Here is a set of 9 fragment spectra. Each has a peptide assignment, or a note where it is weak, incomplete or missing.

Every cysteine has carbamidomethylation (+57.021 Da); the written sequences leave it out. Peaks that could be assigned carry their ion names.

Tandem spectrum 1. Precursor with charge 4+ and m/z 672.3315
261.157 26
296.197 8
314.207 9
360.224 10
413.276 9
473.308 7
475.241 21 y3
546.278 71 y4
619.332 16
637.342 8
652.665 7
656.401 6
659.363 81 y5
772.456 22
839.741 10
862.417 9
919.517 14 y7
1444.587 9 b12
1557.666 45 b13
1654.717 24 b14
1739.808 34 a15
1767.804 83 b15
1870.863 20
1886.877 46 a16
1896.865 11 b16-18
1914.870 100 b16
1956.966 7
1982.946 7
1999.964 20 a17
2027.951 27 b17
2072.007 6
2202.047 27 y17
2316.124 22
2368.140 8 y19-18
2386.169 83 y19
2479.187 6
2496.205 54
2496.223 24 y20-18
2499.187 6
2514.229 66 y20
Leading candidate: TAQALMDFNREELPLFILANWR with a calcium ion in place of two protons (+37.947 Da); the site is not settled
P(correct): 90%

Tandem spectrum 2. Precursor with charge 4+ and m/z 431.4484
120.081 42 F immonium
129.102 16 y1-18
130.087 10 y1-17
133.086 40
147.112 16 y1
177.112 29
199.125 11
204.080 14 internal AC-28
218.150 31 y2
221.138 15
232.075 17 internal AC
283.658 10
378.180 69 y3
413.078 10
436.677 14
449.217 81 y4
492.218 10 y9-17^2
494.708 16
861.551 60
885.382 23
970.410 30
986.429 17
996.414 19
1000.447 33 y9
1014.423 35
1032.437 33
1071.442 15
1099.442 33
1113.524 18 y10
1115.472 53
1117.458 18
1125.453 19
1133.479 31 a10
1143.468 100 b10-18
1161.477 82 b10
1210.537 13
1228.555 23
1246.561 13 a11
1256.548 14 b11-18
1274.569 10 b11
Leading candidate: EDAFFLAVTELACAK and a calcium ion in place of two protons (+37.947 Da), position not fixed by the fragments
P(correct): 90%

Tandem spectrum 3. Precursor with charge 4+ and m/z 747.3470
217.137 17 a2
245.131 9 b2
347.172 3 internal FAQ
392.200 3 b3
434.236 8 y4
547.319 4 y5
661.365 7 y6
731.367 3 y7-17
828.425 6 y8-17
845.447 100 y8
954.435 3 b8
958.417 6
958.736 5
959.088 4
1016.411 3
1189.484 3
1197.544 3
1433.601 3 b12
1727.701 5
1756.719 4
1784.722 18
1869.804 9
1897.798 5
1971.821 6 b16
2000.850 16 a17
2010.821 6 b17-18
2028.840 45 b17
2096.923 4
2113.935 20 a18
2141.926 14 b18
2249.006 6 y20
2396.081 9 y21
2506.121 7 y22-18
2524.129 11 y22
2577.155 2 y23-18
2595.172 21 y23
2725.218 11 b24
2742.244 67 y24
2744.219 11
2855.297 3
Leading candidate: LMFAQFSELVNDFYNNGLPSNLTASR with a calcium ion in place of two protons (+37.947 Da); the site is not settled
P(correct): 90%

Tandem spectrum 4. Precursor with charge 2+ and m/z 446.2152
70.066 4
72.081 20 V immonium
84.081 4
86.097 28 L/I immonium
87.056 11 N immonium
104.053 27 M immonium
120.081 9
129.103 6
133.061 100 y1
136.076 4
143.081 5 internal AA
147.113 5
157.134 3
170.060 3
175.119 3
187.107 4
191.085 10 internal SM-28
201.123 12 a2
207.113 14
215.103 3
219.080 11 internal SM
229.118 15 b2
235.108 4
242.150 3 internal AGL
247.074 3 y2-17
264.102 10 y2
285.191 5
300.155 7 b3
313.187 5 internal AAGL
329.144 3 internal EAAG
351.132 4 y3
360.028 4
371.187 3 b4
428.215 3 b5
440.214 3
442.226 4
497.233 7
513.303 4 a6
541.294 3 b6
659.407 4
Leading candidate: VEAAGLSMN
P(correct): 99%
Formula: C36H62N10O14S; Monoisotopic mass: 890.4168 Da; Cleavage: one end was not made by the enzyme

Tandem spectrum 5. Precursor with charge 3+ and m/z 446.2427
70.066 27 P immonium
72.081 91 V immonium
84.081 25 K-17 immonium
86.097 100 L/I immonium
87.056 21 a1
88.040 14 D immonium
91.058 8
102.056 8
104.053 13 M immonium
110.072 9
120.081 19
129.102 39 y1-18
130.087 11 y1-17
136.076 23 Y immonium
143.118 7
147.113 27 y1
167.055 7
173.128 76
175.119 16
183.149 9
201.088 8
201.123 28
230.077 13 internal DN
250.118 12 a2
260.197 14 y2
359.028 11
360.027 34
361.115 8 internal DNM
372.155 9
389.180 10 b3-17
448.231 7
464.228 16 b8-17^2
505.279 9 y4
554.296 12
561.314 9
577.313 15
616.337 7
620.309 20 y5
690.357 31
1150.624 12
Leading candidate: NYKPLVDNMIK with an M+2 precursor
P(correct): 98%
Formula: C60H99N15O17S; Monoisotopic mass: 1333.7064 Da

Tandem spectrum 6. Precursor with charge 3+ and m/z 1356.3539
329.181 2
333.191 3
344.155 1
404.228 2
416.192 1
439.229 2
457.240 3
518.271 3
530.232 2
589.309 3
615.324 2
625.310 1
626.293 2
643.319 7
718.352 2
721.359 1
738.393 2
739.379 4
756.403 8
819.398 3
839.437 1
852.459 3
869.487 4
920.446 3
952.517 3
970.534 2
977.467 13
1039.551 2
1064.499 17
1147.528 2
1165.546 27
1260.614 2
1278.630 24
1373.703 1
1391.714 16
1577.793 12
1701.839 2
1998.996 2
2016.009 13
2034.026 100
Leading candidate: no peptide assigned

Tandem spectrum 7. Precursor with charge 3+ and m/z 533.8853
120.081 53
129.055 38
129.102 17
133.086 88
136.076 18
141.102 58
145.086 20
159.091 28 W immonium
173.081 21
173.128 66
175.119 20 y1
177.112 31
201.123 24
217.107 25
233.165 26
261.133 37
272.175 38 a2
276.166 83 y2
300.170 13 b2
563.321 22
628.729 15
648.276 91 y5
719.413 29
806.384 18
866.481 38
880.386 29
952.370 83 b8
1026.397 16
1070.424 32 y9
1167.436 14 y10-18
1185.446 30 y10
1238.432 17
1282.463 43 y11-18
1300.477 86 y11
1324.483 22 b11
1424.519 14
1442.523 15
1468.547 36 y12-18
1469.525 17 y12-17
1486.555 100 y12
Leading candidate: LWDDGVIDPCDTR with a calcium ion in place of two protons (+37.947 Da) (unlocalised)
P(correct): 90%

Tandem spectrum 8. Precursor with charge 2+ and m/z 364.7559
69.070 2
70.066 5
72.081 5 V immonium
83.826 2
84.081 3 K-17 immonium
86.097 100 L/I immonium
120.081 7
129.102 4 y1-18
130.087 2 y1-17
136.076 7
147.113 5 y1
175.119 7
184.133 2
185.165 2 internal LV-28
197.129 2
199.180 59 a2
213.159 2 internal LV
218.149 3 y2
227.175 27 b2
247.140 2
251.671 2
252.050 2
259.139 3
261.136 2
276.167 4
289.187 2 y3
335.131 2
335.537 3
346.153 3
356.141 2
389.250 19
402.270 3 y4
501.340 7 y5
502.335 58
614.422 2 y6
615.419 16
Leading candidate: LLVLAAK with an M+1 precursor
P(correct): 99%
Formula: C35H66N8O8; Monoisotopic mass: 726.5004 Da; Protein match: T-complex protein 1 subunit theta (CCT8, Q94K05); Organism: Arabidopsis thaliana

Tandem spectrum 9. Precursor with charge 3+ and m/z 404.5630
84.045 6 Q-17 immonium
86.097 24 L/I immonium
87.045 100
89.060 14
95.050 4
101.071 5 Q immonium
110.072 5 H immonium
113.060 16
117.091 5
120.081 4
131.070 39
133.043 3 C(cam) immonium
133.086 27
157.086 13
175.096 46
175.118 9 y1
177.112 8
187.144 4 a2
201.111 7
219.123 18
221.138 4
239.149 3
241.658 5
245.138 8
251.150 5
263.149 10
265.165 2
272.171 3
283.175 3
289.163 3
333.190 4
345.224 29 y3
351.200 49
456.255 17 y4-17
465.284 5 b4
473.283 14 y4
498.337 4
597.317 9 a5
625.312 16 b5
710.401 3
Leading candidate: TLHLCLQGLR with an M+1 precursor
P(correct): 99%
Formula: C52H91N17O14S; Monoisotopic mass: 1209.6652 Da

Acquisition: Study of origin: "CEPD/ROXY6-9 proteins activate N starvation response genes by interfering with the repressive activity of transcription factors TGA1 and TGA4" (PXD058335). Species of origin: Arabidopsis thaliana. Proteins were subjected to digestion with trypsin. Source instrument: Q Exactive HF. Fragments with a clear isotope pattern were recalculated as singly charged ions.